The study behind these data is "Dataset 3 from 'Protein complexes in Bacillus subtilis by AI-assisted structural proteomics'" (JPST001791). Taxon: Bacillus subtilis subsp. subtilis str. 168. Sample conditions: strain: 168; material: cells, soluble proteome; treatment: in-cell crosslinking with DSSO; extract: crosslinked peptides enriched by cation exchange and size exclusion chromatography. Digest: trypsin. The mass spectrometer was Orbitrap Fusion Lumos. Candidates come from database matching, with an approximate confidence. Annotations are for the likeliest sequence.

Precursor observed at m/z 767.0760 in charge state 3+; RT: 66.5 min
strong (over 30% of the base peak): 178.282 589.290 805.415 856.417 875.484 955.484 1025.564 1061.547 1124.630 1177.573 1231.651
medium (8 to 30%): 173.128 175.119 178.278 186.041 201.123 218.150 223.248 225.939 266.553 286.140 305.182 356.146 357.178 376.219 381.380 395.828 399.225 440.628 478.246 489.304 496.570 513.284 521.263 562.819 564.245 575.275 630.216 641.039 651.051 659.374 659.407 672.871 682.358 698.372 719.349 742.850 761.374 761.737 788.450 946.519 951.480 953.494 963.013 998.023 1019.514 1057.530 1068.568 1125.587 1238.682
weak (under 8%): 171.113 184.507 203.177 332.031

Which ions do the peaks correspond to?
218.15 y2; 305.18 y3; 376.22 y4; 489.30 y5; 659.41 y7; 788.45 y8; 875.48 y9; 946.52 y10; 1061.55 y11; 1231.65 y13; 672.87 y14(2+); 856.42 b7; 955.48 b8; 478.25 b8(2+); 1068.57 b9; 1125.59 b10; 1238.68 b11; 998.02 b19(2+); 201.12 y2-17; 953.49 b18-18(2+); 171.11 internal IG; 286.14 internal GLD; 357.18 internal QEV; 399.23 internal IGLD

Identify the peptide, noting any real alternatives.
{"VRQEVEDVIGLDASEAVLASAK": 0.99}